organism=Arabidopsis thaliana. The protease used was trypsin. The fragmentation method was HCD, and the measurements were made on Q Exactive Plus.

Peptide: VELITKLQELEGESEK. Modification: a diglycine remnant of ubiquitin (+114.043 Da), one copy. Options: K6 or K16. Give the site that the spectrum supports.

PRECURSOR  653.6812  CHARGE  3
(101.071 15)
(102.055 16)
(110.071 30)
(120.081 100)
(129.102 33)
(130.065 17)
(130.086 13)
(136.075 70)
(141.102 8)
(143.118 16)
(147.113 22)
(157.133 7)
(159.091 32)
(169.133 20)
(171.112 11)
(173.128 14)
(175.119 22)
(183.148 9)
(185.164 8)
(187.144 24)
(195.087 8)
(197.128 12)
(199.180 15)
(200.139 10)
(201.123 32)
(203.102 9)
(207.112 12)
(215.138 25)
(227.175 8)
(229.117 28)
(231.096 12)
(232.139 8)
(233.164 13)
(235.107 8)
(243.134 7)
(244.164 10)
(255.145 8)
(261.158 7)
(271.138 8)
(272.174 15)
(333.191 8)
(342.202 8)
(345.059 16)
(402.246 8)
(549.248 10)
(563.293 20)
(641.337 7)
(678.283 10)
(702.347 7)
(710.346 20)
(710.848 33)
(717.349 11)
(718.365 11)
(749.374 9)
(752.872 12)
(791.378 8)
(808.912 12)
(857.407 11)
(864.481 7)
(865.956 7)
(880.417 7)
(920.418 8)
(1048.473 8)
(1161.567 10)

It sits on K6: VELITK(+114.04)LQELEGESEK. Localization to K6 is in line with y(1) at 147.113, y(6) at 678.283 and y(10) at 1161.567; localization to K16 is not.

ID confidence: 0.99
Fragment assignments: [(147.113, "y(1)"), (549.248, "y(5)"), (678.283, "y(6)"), (791.378, "y(7)"), (920.418, "y(8)"), (1048.473, "y(9)"), (1161.567, "y(10)"), (702.347, "y(11)^2+"), (752.872, "y(12)^2+"), (865.956, "y(14)^2+"), (229.117, "b(2)"), (342.202, "b(3)"), (129.102, "y(1)-18"), (130.086, "y(1)-17"), (130.065, "y(2)-17^2+"), (201.123, "a(2)"), (101.071, "imm Q"), (102.055, "imm E")]